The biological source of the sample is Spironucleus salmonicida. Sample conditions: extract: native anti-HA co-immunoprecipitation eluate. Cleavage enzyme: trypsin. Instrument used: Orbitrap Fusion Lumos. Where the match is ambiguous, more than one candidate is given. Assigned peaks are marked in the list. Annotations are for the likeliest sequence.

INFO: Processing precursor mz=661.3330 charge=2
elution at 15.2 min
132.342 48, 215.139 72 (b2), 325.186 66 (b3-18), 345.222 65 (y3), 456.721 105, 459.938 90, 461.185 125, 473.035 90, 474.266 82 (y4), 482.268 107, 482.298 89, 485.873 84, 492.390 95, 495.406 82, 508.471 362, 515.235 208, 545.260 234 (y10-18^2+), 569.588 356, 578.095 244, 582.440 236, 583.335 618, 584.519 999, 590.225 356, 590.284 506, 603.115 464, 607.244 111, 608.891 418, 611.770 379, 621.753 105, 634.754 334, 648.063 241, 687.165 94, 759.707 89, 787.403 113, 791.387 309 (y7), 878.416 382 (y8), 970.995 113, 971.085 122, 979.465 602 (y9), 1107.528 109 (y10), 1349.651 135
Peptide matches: {"LTQTSSTEEAVR": "99%"}
Modified residues: none
Chemical formula: C53H92N16O23
Precursor mass error: -0.5 ppm
Share of listed intensity explained: 20%
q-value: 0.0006
Source protein: Protein transport protein SEC23 (SS50377_13749, V6LNC0)
Protein's organism: Spironucleus salmonicida
Precursor neutral mass: 1320.651 Da